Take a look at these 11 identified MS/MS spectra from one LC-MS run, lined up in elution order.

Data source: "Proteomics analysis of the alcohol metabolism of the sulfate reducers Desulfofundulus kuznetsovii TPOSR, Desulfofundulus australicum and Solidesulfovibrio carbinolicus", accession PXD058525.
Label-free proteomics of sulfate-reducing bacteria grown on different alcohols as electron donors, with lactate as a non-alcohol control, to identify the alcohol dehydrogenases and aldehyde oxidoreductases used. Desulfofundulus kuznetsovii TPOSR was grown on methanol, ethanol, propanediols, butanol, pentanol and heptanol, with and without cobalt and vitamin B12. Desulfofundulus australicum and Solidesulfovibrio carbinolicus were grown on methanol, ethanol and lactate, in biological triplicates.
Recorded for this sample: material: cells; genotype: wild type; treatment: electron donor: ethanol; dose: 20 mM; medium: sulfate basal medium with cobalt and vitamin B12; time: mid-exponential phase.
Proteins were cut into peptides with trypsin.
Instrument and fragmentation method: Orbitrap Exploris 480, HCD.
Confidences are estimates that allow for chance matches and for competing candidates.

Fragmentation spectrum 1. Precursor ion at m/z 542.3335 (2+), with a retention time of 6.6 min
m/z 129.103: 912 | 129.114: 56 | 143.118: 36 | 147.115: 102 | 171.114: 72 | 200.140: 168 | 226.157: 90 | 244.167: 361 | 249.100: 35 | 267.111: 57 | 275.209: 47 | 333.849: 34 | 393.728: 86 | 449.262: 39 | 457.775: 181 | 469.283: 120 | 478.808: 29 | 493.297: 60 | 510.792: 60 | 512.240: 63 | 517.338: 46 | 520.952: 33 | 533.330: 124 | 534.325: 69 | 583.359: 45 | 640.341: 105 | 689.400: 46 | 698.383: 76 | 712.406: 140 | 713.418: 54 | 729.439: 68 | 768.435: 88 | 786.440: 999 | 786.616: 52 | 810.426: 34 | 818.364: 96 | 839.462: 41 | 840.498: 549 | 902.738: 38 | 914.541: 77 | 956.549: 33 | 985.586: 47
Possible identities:
- VRDLVEKPK (95%)
Share of listed intensity explained: 46%
Bonds covered: 4 of 8
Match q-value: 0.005
Source protein: UTP--glucose-1-phosphate uridylyltransferase (galU, A0A4P6HL27)
Residues: 184-192
Matched peaks:
m/z 129.103: y1-H2O
m/z 129.114: imm R
m/z 147.115: y1
m/z 226.157: y2-H2O
m/z 244.167: y2
m/z 469.283: b8(2+)
m/z 533.330: prec-H2O(2+)
m/z 583.359: b5
m/z 712.406: b6
m/z 840.498: b7

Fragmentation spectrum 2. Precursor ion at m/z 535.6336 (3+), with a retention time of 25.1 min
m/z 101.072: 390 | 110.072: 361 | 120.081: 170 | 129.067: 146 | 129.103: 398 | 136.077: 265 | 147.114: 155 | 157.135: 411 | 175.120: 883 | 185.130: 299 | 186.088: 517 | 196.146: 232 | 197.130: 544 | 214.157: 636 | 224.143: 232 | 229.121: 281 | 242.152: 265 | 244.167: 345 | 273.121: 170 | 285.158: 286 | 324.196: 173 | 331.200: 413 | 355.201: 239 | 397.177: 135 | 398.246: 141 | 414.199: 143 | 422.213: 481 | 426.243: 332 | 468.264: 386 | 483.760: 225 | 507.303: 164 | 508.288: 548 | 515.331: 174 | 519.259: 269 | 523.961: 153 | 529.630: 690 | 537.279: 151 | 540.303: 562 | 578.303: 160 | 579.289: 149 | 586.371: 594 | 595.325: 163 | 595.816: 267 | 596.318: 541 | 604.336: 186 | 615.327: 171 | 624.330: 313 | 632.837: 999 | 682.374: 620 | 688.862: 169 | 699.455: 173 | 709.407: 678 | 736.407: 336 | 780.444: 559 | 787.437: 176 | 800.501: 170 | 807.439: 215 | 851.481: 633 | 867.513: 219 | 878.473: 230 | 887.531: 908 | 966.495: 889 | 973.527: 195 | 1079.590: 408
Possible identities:
- QLVGQLDAALQHSPK (99%)
Share of listed intensity explained: 67%
Bonds covered: 13 of 14
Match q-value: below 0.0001
Source protein: Uncharacterized protein (C3Y92_19685, A0A4P6I5I3)
Residues: 221-235
Matched peaks:
m/z 101.072: a1
m/z 110.072: imm H
m/z 129.103: y1-H2O
m/z 147.114: y1
m/z 186.088: int(GQ)
m/z 214.157: a2
m/z 224.143: b2-H2O
m/z 229.121: int(LD)
m/z 242.152: b2
m/z 244.167: y2
m/z 285.158: int(VGQ)
m/z 324.196: b3-NH3
m/z 331.200: y3
m/z 355.201: y6(2+)
m/z 398.246: b4
m/z 414.199: int(GQLD)
m/z 426.243: y8(2+)
m/z 468.264: y4
m/z 483.760: y9(2+)
m/z 508.288: b5-H2O
m/z 529.630: prec-H2O(3+)
m/z 540.303: y10(2+)
m/z 578.303: y5-H2O
m/z 579.289: y5-NH3
m/z 595.325: y11-H2O(2+)
m/z 595.816: y11-NH3(2+)
m/z 596.318: y5
m/z 604.336: y11(2+)
m/z 624.330: y12-NH3(2+)
m/z 632.837: y12(2+)
m/z 682.374: y13(2+)
m/z 709.407: y6
m/z 736.407: b7-H2O
m/z 780.444: y7
m/z 807.439: b8-H2O
m/z 851.481: y8
m/z 878.473: b9-H2O
m/z 966.495: y9
m/z 1079.590: y10
Apparently also in the isolation window: AISTIALVGAR [z=2] - y1 175.120, b2 185.130, y5 515.331, y6 586.371, y7 699.455, y8 800.501

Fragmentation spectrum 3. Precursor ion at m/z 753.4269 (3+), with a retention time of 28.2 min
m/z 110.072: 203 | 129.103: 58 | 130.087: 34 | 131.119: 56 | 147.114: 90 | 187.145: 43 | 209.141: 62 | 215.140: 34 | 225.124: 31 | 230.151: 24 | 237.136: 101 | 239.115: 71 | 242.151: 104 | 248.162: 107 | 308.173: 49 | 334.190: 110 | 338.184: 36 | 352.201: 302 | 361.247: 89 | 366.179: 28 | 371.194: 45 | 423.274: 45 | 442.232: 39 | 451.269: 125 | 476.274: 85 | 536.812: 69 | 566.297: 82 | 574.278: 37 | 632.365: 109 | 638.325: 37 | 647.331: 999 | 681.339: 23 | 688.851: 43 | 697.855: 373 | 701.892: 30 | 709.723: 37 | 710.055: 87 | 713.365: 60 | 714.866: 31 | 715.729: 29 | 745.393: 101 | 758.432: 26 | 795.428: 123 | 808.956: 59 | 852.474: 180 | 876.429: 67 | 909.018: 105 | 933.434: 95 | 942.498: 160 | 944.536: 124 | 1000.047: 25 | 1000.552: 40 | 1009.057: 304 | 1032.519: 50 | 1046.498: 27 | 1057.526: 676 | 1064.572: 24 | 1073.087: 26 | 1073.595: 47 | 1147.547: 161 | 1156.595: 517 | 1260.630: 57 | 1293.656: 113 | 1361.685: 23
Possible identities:
- IQEALSTISKDGIRDLTIER (90%)
Share of listed intensity explained: 18%
Bonds covered: 9 of 19
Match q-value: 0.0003
Source protein: [FeFe] hydrogenase H-cluster radical SAM maturase HydG (C3Y92_05405, A0A4P6HZ97)
Residues: 446-465
Matched peaks:
m/z 225.124: b2-NH3
m/z 242.151: b2
m/z 371.194: b3
m/z 442.232: b4
m/z 536.812: y9(2+)
m/z 701.892: y12(2+)
m/z 715.729: y19(3+)
m/z 758.432: y13(2+)
m/z 808.956: y14(2+)
m/z 852.474: y15(2+)
m/z 909.018: y16(2+)
m/z 944.536: y17(2+)
m/z 1000.047: y18-H2O(2+)
m/z 1000.552: y18-NH3(2+)
m/z 1009.057: y18(2+)
m/z 1064.572: y19-NH3(2+)
m/z 1073.087: y19(2+)
m/z 1073.595: y19(2+)+i
Apparently also in the isolation window: ITHVDFYGVDLTK [z=2] - y1 147.114, b2 215.140, y2 248.162, b3 352.201, y3 361.247, b4 451.269, y4 476.274, b5 566.297, y6 632.365, b6 713.365, y7 795.428, b7 876.429, y8 942.498, b9 1032.519, y9 1057.526, b10 1147.547, y10 1156.595, b11 1260.630, y11 1293.656, b12 1361.685

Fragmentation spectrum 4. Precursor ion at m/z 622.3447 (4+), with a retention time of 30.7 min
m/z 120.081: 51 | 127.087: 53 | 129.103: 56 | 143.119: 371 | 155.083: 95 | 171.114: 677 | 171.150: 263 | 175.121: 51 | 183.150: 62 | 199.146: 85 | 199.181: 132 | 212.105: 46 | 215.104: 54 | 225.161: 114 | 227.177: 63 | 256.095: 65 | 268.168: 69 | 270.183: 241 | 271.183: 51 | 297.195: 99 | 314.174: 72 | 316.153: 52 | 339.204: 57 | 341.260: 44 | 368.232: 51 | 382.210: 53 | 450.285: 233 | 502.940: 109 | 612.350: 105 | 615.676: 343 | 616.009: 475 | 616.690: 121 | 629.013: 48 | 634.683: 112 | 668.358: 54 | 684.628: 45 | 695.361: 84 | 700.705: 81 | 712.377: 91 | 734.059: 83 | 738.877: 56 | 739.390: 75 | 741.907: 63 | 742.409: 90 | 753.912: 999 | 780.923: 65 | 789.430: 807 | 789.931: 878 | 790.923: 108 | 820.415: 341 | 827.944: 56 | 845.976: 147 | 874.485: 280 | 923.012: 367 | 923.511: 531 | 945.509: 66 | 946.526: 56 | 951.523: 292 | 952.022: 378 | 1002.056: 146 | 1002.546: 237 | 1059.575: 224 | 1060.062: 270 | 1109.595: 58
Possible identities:
- VAVVDTGPGIAPADRELIFDKFR (99%)
Share of listed intensity explained: 79%
Bonds covered: 13 of 22
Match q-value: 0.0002
Source protein: histidine kinase (C3Y92_14170, A0A4P6HMN0)
Residues: 611-633
Matched peaks:
m/z 120.081: imm F
m/z 127.087: int(GP-CO)
m/z 143.119: a2
m/z 155.083: int(GP)
m/z 171.114: b2
m/z 171.150: int(VV-CO)
m/z 175.121: y1
m/z 199.146: int(VV)
m/z 199.181: int(LI-CO)
m/z 212.105: int(GPG)
m/z 215.104: int(VD)
m/z 227.177: int(LI)
m/z 268.168: int(PGI)
m/z 270.183: b3
m/z 314.174: int(VVD)
m/z 316.153: int(VDT)
m/z 339.204: int(PGIA)
m/z 450.285: y3
m/z 502.940: y12(3+)
m/z 612.350: y9(2+)
m/z 615.676: y16(3+)
m/z 616.009: y16(3+)+i
m/z 634.683: y17(3+)
m/z 668.358: y18(3+)
m/z 695.361: y5-NH3
m/z 712.377: y5
m/z 753.912: y12(2+)
m/z 780.923: y13-NH3(2+)
m/z 789.430: y13(2+)
m/z 789.931: y13(2+)+i
m/z 845.976: y14(2+)
m/z 874.485: y15(2+)
m/z 923.012: y16(2+)
m/z 923.511: y16(2+)+i
m/z 951.523: y17(2+)
m/z 952.022: y17(2+)+i
m/z 1002.056: y18(2+)
m/z 1059.575: b12-H2O

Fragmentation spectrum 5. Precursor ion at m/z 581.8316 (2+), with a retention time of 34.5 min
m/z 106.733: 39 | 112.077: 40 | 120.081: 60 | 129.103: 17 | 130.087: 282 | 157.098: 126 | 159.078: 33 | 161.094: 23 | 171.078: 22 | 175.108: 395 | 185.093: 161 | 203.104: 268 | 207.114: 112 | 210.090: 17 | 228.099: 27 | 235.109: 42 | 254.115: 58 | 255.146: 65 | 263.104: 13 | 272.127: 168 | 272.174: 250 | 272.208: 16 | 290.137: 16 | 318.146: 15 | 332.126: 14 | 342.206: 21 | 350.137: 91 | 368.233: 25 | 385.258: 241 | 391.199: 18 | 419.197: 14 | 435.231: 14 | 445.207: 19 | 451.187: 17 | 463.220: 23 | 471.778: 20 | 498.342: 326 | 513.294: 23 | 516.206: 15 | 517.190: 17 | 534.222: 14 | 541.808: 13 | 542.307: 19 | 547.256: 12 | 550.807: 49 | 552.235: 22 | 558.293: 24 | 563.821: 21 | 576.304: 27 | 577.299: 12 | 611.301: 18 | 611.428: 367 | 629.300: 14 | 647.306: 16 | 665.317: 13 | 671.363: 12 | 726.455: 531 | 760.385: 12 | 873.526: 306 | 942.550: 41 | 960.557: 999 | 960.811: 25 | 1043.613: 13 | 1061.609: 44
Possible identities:
- TTSFDLLLPR (99%)
Share of listed intensity explained: 81%
Bonds covered: 8 of 9
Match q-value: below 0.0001
Source protein: Trehalose-binding protein (C3Y92_16365, A0A4P6I443)
Residues: 502-511
Matched peaks:
m/z 120.081: imm F
m/z 175.108: a2
m/z 185.093: b2-H2O
m/z 203.104: b2
m/z 207.114: int(SF-CO)
m/z 235.109: int(SF)
m/z 255.146: y2-NH3
m/z 263.104: int(FD)
m/z 272.127: b3-H2O
m/z 272.174: y2
m/z 290.137: b3
m/z 332.126: int(SFD-H2O)
m/z 342.206: int(DLL)
m/z 350.137: int(SFD)
m/z 368.233: y3-NH3
m/z 385.258: y3
m/z 419.197: b4-H2O
m/z 451.187: int(TSFD)
m/z 463.220: int(SFDL)
m/z 471.778: y8-H2O(2+)
m/z 498.342: y4
m/z 534.222: b5-H2O
m/z 552.235: b5
m/z 611.428: y5
m/z 647.306: b6-H2O
m/z 665.317: b6
m/z 726.455: y6
m/z 873.526: y7
m/z 942.550: y8-H2O
m/z 960.557: y8
m/z 1061.609: y9

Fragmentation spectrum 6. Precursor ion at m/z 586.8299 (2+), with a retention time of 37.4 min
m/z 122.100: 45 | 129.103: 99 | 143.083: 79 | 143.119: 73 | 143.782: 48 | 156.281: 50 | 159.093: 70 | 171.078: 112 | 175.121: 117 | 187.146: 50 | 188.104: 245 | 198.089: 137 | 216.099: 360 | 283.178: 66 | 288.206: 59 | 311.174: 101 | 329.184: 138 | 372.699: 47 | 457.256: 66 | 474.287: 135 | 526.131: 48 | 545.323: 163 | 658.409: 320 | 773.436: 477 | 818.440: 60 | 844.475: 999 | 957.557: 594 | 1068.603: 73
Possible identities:
- NTLADLAWLR (99%)
Share of listed intensity explained: 82%
Bonds covered: 8 of 9
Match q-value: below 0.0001
Source protein: Cobyric acid synthase (cobQ, A0A4P6HPK2)
Residues: 674-683
Matched peaks:
m/z 159.093: imm W
m/z 175.121: y1
m/z 188.104: a2
m/z 198.089: b2-H2O
m/z 216.099: b2
m/z 288.206: y2
m/z 311.174: b3-H2O
m/z 329.184: b3
m/z 457.256: y3-NH3
m/z 474.287: y3
m/z 545.323: y4
m/z 658.409: y5
m/z 773.436: y6
m/z 844.475: y7
m/z 957.557: y8

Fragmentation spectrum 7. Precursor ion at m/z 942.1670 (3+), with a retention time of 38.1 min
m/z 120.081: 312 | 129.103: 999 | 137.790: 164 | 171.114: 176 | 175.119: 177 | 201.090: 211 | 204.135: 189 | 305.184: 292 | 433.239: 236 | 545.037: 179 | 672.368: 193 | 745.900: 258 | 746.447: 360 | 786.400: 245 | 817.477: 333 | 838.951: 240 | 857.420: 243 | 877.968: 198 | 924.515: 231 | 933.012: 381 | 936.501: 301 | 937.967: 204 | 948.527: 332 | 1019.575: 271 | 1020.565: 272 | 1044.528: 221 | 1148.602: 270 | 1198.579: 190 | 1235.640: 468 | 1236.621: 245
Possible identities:
- EAIKDIDLTAKYEVSEAMALTVQTGK (90%)
Share of listed intensity explained: 65%
Bonds covered: 13 of 25
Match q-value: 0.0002
Source protein: Large ribosomal subunit protein uL1 (rplA, A0A4P6HIM8)
Residues: 10-35
Matched peaks:
m/z 129.103: y1-H2O
m/z 201.090: b2
m/z 204.135: y2
m/z 305.184: y3
m/z 433.239: y4
m/z 672.368: b12-H2O(2+)
m/z 745.900: b13(2+)
m/z 746.447: y7
m/z 817.477: y8
m/z 838.951: b15(2+)
m/z 877.968: y16(2+)
m/z 936.501: prec-NH3(3+)
m/z 948.527: y9
m/z 1019.575: y10
m/z 1020.565: y19(2+)
m/z 1148.602: y11
m/z 1235.640: y12

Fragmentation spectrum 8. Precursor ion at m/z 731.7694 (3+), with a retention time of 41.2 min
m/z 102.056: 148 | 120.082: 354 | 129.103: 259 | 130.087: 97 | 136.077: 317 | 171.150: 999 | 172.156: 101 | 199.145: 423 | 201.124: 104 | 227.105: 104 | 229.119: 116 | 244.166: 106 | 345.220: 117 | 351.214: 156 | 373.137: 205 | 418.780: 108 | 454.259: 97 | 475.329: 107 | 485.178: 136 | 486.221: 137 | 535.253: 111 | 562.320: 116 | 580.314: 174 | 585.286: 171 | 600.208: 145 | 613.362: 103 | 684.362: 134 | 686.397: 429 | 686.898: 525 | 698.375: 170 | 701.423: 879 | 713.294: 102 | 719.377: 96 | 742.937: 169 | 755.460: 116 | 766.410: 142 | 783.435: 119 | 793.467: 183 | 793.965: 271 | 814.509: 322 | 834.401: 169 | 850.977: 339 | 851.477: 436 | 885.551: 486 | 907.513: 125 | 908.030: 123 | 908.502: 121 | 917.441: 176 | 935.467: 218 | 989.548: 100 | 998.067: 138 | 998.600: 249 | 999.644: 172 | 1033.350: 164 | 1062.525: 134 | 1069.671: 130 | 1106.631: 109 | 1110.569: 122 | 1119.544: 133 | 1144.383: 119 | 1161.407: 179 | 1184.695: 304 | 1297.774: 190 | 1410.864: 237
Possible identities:
- VVEDQLVLLDAIALPEVKTK (99%)
Share of listed intensity explained: 44%
Bonds covered: 10 of 19
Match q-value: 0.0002
Source protein: Large ribosomal subunit protein uL4 (rplD, A0A4V0YR38)
Residues: 118-137
Matched peaks:
m/z 102.056: imm E
m/z 129.103: y1-H2O
m/z 130.087: y1-NH3
m/z 171.150: a2
m/z 199.145: b2
m/z 351.214: y6(2+)
m/z 373.137: int(EDQ)
m/z 475.329: y4
m/z 486.221: int(EDQL)
m/z 684.362: b6
m/z 701.423: y6
m/z 755.460: y14(2+)
m/z 766.410: b7-NH3
m/z 783.435: b7
m/z 814.509: y7
m/z 885.551: y8
m/z 989.548: y18-NH3(2+)
m/z 998.067: y18(2+)
m/z 1069.671: y10
m/z 1106.631: b10-H2O
m/z 1184.695: y11
m/z 1297.774: y12
m/z 1410.864: y13

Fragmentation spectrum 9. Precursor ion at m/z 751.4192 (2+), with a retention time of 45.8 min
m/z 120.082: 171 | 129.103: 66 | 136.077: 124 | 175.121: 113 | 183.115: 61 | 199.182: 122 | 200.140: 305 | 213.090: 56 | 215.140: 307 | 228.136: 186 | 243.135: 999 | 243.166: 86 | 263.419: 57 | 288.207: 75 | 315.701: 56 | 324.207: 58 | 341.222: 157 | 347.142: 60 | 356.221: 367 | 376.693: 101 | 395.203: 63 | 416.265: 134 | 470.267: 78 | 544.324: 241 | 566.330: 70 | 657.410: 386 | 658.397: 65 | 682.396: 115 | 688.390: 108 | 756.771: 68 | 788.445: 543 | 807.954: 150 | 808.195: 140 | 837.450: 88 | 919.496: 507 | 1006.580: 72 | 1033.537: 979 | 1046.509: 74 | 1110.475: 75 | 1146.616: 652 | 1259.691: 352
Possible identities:
- IEILNMMLQGALR (99%)
Share of listed intensity explained: 76%
Bonds covered: 10 of 12
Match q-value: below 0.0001
Source protein: ATP phosphoribosyltransferase (hisG, A0A4P6HH31)
Residues: 206-218
Matched peaks:
m/z 175.121: y1
m/z 200.140: int(LN-CO)
m/z 215.140: a2
m/z 228.136: int(LN)
m/z 243.135: b2
m/z 288.207: y2
m/z 341.222: int(ILN)
m/z 356.221: b3
m/z 416.265: y4
m/z 470.267: int(EILN)
m/z 544.324: y5
m/z 566.330: b5-NH3
m/z 657.410: y6
m/z 788.445: y7
m/z 919.496: y8
m/z 1033.537: y9
m/z 1146.616: y10
m/z 1259.691: y11

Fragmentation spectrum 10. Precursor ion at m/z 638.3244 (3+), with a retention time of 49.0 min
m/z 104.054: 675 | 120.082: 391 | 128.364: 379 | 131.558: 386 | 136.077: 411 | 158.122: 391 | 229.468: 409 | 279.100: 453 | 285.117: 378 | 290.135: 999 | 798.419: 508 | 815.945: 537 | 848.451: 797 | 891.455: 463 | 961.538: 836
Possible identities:
- MWDYLDKLMNFALPR (90%)
Share of listed intensity explained: 69%
Bonds covered: 4 of 14
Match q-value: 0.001
Source protein: Large ribosomal subunit protein uL5 (rplE, A0A4P6HML8)
Residues: 96-110
Matched peaks:
m/z 104.054: imm M
m/z 120.082: imm F
m/z 136.077: imm Y
m/z 279.100: int(DY)
m/z 290.135: a2
m/z 798.419: y13(2+)
m/z 848.451: y7
m/z 891.455: y14(2+)
m/z 961.538: y8

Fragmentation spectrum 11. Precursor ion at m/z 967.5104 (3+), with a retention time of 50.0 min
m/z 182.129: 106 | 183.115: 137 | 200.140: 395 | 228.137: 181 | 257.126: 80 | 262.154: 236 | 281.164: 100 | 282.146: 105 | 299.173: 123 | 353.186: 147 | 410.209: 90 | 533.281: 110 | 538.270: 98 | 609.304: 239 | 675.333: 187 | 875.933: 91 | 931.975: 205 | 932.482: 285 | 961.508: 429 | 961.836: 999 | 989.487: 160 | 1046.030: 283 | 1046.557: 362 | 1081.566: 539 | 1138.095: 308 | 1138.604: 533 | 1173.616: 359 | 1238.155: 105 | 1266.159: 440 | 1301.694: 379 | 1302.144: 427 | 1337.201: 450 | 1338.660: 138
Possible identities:
- QVAAGQALALDLASLEPTWFGLDRDSR (90%)
Share of listed intensity explained: 85%
Bonds covered: 12 of 26
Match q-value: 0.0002
Source protein: Glutamine amidotransferase type-2 domain-containing protein (C3Y92_20010, A0A4P6HRS6)
Residues: 237-263
Matched peaks:
m/z 200.140: a2
m/z 228.137: b2
m/z 257.126: int(AGQ)
m/z 262.154: y2
m/z 281.164: b3-H2O
m/z 282.146: b3-NH3
m/z 299.173: b3
m/z 353.186: b4-NH3
m/z 410.209: b5-NH3
m/z 533.281: y4
m/z 538.270: b6-NH3
m/z 609.304: b7-NH3
m/z 675.333: y11(2+)
m/z 931.975: y16(2+)
m/z 932.482: y16(2+)+i
m/z 961.508: prec-H2O(3+)
m/z 961.836: prec-NH3(3+)
m/z 989.487: y17(2+)
m/z 1046.030: y18(2+)
m/z 1081.566: y19(2+)
m/z 1138.095: y20(2+)
m/z 1138.604: y20(2+)+i
m/z 1173.616: y21(2+)
m/z 1266.159: y23(2+)
m/z 1301.694: y24(2+)
m/z 1337.201: y25(2+)